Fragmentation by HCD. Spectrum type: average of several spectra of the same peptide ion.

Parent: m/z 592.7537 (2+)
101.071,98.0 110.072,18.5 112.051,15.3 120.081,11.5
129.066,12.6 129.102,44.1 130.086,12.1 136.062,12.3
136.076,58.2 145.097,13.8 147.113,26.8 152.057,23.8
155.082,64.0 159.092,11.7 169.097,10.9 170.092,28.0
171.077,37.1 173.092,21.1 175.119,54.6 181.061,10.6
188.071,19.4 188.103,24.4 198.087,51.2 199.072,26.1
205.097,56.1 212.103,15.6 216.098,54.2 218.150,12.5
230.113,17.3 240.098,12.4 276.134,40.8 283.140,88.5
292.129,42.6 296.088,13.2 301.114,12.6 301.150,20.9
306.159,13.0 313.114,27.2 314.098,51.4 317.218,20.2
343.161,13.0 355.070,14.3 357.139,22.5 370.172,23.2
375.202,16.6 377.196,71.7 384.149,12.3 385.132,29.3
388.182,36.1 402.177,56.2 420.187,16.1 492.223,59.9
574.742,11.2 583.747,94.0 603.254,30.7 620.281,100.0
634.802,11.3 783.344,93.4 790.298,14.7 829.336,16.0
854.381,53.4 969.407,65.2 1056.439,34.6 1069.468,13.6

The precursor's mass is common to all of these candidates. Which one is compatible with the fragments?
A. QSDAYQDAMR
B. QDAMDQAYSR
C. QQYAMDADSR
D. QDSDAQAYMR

A: QSDAYQDAMR. In terms of matched b and y ions, the counts are 10 for A, 3 for B, 3 for C and 5 for D.

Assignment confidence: near certain, 99%
Peak identities:
| m/z | ion |
|---|---|
| 175.12 | y1 |
| 306.16 | y2 |
| 377.20 | y3 |
| 492.22 | y4 |
| 620.28 | y5 |
| 783.34 | y6 |
| 854.38 | y7 |
| 969.41 | y8 |
| 1056.44 | y9 |
| 216.10 | b2 |
| 603.25 | y5-17 |
| 198.09 | b2-18 |
| 199.07 | b2-17 |
| 313.11 | b3-18 |
| 314.10 | b3-17 |
| 384.15 | b4-18 |
| 385.13 | b4-17 |
| 790.30 | b7-18 |
| 101.07 | a1 |
| 188.10 | a2 |
| 583.75 | precursor-18(2+) |
| 292.13 | YQ internal |
| 136.08 | imm. Y |